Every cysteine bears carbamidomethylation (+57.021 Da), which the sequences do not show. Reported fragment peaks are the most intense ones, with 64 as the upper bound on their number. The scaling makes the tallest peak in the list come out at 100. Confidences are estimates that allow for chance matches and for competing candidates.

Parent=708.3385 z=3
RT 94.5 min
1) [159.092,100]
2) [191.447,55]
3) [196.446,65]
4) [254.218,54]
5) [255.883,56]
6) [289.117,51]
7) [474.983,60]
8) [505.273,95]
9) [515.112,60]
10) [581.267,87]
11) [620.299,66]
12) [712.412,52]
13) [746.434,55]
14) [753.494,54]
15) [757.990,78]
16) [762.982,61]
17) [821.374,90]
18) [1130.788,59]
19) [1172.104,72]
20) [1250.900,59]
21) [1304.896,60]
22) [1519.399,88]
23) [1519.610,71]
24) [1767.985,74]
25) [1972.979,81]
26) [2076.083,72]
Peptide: VEVQYETLPGWNSDTSAAR 0.60
Neutral mass: 2121.994 Da
Explained peaks:
1) [159.092,100] immonium W
2) [191.447,55] none
3) [196.446,65] none
4) [254.218,54] none
5) [255.883,56] none
6) [289.117,51] none
7) [474.983,60] none
8) [505.273,95] y5
9) [515.112,60] none
10) [581.267,87] y11^2
11) [620.299,66] y6
12) [712.412,52] none
13) [746.434,55] none
14) [753.494,54] none
15) [757.990,78] none
16) [762.982,61] none
17) [821.374,90] y8
18) [1130.788,59] none
19) [1172.104,72] none
20) [1250.900,59] none
21) [1304.896,60] none
22) [1519.399,88] none
23) [1519.610,71] none
24) [1767.985,74] none
25) [1972.979,81] none
26) [2076.083,72] none

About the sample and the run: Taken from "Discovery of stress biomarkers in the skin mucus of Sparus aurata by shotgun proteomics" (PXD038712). organism=Sparus aurata. Sample details: material: skin mucus; treatment: hypoxia. Proteins were cut into peptides with trypsin. Instrument used: Q Exactive.